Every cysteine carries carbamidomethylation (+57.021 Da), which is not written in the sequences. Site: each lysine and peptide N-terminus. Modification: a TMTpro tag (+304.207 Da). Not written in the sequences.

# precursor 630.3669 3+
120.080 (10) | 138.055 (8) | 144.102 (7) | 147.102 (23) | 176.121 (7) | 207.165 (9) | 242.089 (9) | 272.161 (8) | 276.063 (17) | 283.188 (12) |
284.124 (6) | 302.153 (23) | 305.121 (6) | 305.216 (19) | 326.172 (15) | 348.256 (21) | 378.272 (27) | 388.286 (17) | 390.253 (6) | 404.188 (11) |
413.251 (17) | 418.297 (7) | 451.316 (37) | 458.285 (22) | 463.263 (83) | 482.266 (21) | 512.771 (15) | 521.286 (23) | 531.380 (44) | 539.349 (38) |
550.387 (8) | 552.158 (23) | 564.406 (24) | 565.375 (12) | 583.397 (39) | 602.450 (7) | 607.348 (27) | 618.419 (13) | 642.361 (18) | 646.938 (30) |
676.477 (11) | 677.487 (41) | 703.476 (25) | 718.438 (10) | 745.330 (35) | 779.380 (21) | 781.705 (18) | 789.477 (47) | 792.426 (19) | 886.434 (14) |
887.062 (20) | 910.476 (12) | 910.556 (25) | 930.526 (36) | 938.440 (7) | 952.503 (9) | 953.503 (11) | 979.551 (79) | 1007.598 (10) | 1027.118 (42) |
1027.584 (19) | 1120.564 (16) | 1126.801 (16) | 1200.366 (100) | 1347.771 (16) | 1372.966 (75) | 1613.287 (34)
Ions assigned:
451.316  y1
564.406  y2
677.487  y3
418.297  b1
565.375  b2
953.503  b5
120.080  Imm-F
305.216  cleaved tag
Best candidate: LFCDIAGMLLK
Confidence in the match: 90%
Calculated mass: 1888.0811 Da | Mass error: -1.2 ppm | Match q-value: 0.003 | Organism: Homo sapiens

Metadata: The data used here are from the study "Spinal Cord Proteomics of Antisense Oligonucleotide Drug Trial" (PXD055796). Species sampled: Homo sapiens. The protease here was trypsin. Mass spectrometer: Orbitrap Astral. Fragmentation method: HCD.